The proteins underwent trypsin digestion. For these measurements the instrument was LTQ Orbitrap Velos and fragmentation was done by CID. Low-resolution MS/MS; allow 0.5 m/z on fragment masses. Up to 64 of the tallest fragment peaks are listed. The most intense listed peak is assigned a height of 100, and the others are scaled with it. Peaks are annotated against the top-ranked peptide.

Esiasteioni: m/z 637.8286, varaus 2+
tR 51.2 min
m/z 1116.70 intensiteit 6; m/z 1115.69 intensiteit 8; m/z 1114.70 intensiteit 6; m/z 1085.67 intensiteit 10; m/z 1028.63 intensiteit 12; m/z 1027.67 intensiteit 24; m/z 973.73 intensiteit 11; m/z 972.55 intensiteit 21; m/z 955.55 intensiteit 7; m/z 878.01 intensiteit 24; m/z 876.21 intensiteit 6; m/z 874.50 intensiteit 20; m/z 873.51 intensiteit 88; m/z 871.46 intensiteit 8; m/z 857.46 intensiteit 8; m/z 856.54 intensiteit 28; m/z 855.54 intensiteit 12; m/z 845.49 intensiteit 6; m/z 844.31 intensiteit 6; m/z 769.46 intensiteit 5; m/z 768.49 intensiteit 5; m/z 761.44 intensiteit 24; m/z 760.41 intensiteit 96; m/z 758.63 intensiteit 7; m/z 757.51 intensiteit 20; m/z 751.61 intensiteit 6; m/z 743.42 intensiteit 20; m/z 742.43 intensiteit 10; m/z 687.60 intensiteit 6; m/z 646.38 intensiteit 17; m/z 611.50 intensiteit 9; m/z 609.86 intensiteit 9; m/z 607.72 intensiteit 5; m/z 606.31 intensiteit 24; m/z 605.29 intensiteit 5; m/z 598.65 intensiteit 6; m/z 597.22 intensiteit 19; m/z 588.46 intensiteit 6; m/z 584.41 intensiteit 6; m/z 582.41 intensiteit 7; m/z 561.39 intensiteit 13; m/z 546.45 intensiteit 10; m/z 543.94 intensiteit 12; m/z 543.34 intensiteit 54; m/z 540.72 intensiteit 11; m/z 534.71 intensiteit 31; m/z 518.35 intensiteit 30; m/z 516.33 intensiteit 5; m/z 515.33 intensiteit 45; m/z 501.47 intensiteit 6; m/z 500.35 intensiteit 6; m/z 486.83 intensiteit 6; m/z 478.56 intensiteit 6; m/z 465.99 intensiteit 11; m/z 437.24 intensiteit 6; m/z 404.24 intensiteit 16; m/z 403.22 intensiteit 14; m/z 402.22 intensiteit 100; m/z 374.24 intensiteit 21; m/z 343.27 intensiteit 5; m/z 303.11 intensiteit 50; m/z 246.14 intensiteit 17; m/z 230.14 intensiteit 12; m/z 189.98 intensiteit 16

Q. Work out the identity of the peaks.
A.
189.98,b1
303.11,b2 or y2
374.24,a3
402.22,b3
403.22,b3 isotope
404.24,y3
437.24,y7++
486.83,y8++
500.35,y4-H2O
515.33,b4
516.33,b4 isotope
518.35,y4
543.34,y9++
646.38,y5
742.43,y6-H2O
743.42,y6-NH3
757.51,b6
758.63,b6 isotope
760.41,y6
761.44,y6 isotope
855.54,y7-H2O
856.54,y7-NH3
857.46,y7-NH3 isotope
871.46,b7
873.51,y7
874.50,y7 isotope
972.55,y8 or b8
1085.67,y9

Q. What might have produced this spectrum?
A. [Acetyl]-M[Oxidation]LVLNQNTQR [near certain]